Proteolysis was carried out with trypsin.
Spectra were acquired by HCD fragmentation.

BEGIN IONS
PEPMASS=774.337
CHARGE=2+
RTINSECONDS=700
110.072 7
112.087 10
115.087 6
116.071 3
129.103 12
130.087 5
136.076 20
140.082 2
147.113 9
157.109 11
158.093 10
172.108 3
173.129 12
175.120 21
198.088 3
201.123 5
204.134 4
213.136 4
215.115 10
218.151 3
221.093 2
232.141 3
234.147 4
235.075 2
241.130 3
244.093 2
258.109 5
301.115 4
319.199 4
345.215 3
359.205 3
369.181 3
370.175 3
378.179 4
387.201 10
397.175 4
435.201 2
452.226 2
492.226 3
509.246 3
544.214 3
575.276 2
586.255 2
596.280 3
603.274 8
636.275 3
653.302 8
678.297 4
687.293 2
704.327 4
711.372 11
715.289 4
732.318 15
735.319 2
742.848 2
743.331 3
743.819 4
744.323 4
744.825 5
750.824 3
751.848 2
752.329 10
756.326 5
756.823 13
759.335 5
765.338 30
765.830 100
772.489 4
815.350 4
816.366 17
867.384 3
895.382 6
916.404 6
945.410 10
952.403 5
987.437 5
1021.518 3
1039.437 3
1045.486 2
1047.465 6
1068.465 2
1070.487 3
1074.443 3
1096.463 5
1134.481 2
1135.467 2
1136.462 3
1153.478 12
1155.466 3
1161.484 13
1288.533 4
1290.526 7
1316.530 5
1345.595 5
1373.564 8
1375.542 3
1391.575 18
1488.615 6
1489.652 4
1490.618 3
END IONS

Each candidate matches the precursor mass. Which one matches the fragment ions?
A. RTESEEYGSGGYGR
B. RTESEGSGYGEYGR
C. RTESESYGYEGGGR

Option A: RTESEEYGSGGYGR.

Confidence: 99%
Peaks accounted for:
y1	175.120
y2	232.141
y4	452.226
y5	509.246
y6	596.280
y7	653.302
y8	816.366
y9	945.410
y10	1074.443
y11	1161.484
y12	1290.526
y13	1391.575
b3	387.201
b5	603.274
b6	732.318
b7	895.382
b8	952.403
b9	1039.437
b10	1096.463
b11	1153.478
b13	1373.564
b13++	687.293
y1-H2O	157.109
y1-NH3	158.093
y2-NH3	215.115
y3-NH3	378.179
y4-NH3	435.201
y5-NH3	492.226
y7-NH3	636.275
b2-NH3	241.130
b3-NH3	370.175
b6-NH3	715.289
b11-H2O	1135.467
b11-NH3	1136.462
a3	359.205
a5	575.276
a6	704.327
a7	867.384
a10	1068.465
p-H2O++	765.338
p-NH3++	765.830
int. YG	221.093
R-NH3 immonium	112.087
Y immonium	136.076